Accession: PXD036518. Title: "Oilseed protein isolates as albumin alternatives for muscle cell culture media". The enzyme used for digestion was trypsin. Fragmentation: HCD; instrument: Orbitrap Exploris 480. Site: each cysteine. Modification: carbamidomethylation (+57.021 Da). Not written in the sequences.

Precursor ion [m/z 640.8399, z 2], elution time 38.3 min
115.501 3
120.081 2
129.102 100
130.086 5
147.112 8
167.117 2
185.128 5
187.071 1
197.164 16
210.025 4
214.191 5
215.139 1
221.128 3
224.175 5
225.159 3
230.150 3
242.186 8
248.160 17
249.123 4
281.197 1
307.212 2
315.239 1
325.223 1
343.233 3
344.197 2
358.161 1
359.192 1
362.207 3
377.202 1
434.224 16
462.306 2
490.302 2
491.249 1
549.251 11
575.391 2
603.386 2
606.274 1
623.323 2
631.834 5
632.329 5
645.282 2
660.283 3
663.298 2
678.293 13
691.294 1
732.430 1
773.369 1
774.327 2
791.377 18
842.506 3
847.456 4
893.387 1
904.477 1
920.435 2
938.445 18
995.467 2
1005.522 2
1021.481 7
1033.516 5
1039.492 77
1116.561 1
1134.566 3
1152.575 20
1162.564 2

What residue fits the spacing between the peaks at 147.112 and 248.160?
Gap: 101.048 | Match: threonine (T) | Residue mass: 101.048

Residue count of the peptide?
The peptide is 11 residues long.

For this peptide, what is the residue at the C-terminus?
Lysine (K).

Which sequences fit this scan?
KITFLEDGETK (confidence 0.99)

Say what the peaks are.
147.112 -> y1, 248.160 -> y2, 377.202 -> y3, 434.224 -> y4, 549.251 -> y5, 678.293 -> y6, 791.377 -> y7, 938.445 -> y8, 1039.492 -> y9, 1152.575 -> y10, 242.186 -> b2, 343.233 -> b3, 490.302 -> b4, 603.386 -> b5, 732.430 -> b6, 847.456 -> b7, 904.477 -> b8, 1033.516 -> b9, 1134.566 -> b10, 129.102 -> y1-H2O, 130.086 -> y1-NH3, 230.150 -> y2-H2O, 359.192 -> y3-H2O, 660.283 -> y6-H2O, 773.369 -> y7-H2O, 920.435 -> y8-H2O, 1021.481 -> y9-H2O, 224.175 -> b2-H2O, 225.159 -> b2-NH3, 325.223 -> b3-H2O, 1116.561 -> b10-H2O, 214.191 -> a2, 315.239 -> a3, 462.306 -> a4, 575.391 -> a5, 1005.522 -> a9, 631.834 -> prec-H2O^2+, 632.329 -> prec-NH3^2+, 187.071 -> internal GE, 215.139 -> internal IT, 221.128 -> internal TF-CO, 249.123 -> internal TF, 344.197 -> internal ITF-H2O, 358.161 -> internal LED, 362.207 -> internal ITF, 491.249 -> internal TFLE, 120.081 -> imm. F

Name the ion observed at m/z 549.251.
m/z 549.251 is labelled y5, which refers to the last 5 residues (DGETK), charge 1+.

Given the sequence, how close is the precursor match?
The theoretical m/z is 640.8403, which gives an error of -0.6 ppm.

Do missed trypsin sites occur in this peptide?
Yes, 1; the enzyme did not cut after K1.